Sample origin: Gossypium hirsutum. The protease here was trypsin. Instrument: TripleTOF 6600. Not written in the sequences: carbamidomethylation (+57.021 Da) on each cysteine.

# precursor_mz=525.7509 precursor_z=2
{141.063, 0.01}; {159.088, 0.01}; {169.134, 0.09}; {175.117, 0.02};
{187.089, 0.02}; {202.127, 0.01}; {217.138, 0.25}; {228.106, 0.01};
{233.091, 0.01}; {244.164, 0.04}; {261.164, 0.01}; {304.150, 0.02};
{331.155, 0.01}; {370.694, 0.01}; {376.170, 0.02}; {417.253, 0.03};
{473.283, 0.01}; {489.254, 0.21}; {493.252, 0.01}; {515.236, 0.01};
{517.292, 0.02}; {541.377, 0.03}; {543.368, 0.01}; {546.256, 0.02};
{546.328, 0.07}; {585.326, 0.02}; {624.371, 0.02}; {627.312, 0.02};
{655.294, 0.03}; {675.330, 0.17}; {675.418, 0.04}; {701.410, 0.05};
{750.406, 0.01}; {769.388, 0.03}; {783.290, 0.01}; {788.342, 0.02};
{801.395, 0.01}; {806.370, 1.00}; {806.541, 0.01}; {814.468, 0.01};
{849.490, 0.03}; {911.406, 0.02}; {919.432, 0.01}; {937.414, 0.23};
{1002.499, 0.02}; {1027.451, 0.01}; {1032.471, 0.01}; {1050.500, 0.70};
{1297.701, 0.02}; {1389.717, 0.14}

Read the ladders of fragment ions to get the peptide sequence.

The precursor's neutral mass is 1049.487 Da, given m/z 525.7509 and charge 2+.

Stepping through the y ions from the C-terminus, beginning from water plus a proton (19.018):
y1 175.117: +156.099 = R
y3 417.253: +242.136 = a gap that fits E + L/I, or K + N (order open)
y5 675.330: +258.077 = perhaps E + E
y6 806.370: +131.040 = M
y7 937.414: +131.044 = M
Intact peptide (MH+) less the final y ion: 113.08 = L/I

That gives LMM{258.077}{242.136}R; these steps do not settle the rest. L = Leu or Ile.

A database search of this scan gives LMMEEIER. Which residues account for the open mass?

258.077 Da is EE, whose residues add up to 258.085.
242.136 Da is IE, whose residues add up to 242.127.
Peptide mass: 1049.489 Da (calculated).

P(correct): 0.95
Labelled peaks:
mz,ion
175.117,y1
417.253,y3
675.330,y5
806.370,y6
937.414,y7
376.170,b3
217.138,a2
1050.500,p